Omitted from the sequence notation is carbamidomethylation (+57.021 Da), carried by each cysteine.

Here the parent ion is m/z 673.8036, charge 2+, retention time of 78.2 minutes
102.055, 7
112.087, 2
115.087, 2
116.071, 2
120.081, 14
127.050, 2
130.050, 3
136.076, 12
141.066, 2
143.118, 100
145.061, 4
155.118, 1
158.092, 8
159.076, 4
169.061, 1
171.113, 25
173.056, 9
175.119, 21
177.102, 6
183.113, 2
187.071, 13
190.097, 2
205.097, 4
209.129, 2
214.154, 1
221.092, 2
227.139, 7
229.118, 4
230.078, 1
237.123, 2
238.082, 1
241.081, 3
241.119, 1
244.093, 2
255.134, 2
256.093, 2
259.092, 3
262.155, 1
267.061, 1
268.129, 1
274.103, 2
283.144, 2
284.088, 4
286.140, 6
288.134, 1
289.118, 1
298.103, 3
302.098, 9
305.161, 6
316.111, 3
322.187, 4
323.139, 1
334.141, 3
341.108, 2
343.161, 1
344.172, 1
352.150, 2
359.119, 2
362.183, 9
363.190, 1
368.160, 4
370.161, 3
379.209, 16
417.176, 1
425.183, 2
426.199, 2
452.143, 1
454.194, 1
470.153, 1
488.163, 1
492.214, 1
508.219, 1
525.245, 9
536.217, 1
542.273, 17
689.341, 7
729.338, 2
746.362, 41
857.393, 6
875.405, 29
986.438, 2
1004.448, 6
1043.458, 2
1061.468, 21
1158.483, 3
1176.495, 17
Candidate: GLDGEEGFYGFR
Confidence: very high
PTMs: none; Elemental formula: C61H83N15O20; Theoretical neutral mass: 1345.5939 Da; Intensity explained: 87%; Residues whose order the peaks leave open: G1-L2
Ions assigned:
  102.055 Imm-E
  112.087 Imm-R-NH3
  120.081 Imm-F
  136.076 Imm-Y
  143.118 a2
  145.061 int DG-CO
  158.092 y1-NH3
  159.076 int GE-CO
  169.061 int GE-H2O
  171.113 b2
  173.056 int DG
  175.119 y1
  177.102 int GF-CO
  187.071 int GE
  205.097 int GF
  221.092 int YG
  229.118 int LD
  241.081 int EE-H2O
  259.092 int EE
  268.129 b3-H2O
  284.088 int DGE-H2O
  286.140 b3
  302.098 int DGE
  305.161 y2-NH3
  322.187 y2
  334.141 int EGF
  343.161 b4
  362.183 y3-NH3
  368.160 int GFY
  379.209 y3
  425.183 int GFYG
  454.194 b5-H2O
  525.245 y4-NH3
  542.273 y4
  689.341 y5
  729.338 y6-NH3
  746.362 y6
  857.393 y7-H2O
  875.405 y7
  986.438 y8-H2O
  1004.448 y8
  1043.458 y9-H2O
  1061.468 y9
  1158.483 y10-H2O
  1176.495 y10

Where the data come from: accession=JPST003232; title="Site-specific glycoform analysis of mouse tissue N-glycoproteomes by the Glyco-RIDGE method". The sample analysed here came from Mus musculus. The sample: material: stomach. Digestion of the proteins employed trypsin. Spectrometer: LTQ Orbitrap Velos.